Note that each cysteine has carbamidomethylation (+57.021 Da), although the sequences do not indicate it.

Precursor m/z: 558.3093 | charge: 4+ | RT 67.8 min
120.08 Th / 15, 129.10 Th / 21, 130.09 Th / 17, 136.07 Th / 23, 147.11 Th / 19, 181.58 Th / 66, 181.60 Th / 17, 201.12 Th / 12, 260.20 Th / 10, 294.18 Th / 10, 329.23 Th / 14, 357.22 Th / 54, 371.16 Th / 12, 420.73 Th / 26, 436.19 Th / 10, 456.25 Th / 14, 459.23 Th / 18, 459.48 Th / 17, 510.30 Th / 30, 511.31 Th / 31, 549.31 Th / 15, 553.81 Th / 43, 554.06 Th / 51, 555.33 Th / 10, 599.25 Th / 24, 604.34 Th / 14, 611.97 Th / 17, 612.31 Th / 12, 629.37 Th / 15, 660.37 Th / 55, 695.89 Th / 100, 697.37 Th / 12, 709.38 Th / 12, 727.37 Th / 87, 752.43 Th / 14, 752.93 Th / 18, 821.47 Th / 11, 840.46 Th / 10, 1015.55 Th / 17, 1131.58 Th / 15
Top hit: RTVPTGDLALRPGTVSGYEIK [90%]
Mods: none | Elemental formula: C98H164N28O31 | Monoisotopic mass: 2229.2117 Da | Error: -1.6 ppm | Organism: Homo sapiens
Ions assigned:
120.08 Th / 15 [unknown], 129.10 Th / 21 [y1-H2O+], 130.09 Th / 17 [y1-NH3+], 136.07 Th / 23 [Imm-Y], 147.11 Th / 19 [y1+], 181.58 Th / 66 [unknown], 181.60 Th / 17 [unknown], 201.12 Th / 12 [internal-TV], 260.20 Th / 10 [y2+], 294.18 Th / 10 [unknown], 329.23 Th / 14 [a3+], 357.22 Th / 54 [b3+], 371.16 Th / 12 [internal-PTGD], 420.73 Th / 26 [b8++], 436.19 Th / 10 [unknown], 456.25 Th / 14 [b9++], 459.23 Th / 18 [unknown], 459.48 Th / 17 [unknown], 510.30 Th / 30 [unknown], 511.31 Th / 31 [unknown], 549.31 Th / 15 [unknown], 553.81 Th / 43 [p-H2O++++], 554.06 Th / 51 [p-NH3++++], 555.33 Th / 10 [b5+], 599.25 Th / 24 [unknown], 604.34 Th / 14 [unknown], 611.97 Th / 17 [unknown], 612.31 Th / 12 [unknown], 629.37 Th / 15 [unknown], 660.37 Th / 55 [y12++], 695.89 Th / 100 [y13++], 697.37 Th / 12 [unknown], 709.38 Th / 12 [unknown], 727.37 Th / 87 [b7+], 752.43 Th / 14 [y14++], 752.93 Th / 18 [y14++ iso1], 821.47 Th / 11 [unknown], 840.46 Th / 10 [b8+], 1015.55 Th / 17 [unknown], 1131.58 Th / 15 [unknown]

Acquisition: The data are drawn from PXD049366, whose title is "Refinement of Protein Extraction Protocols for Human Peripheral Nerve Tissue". Source species: Homo sapiens. Conditions of this sample: material: sural nerve tissue, fresh frozen; extract: RIPA buffer, Bullet Blender. Proteolytic enzyme: trypsin. Instrument = Orbitrap Eclipse; fragmentation = HCD.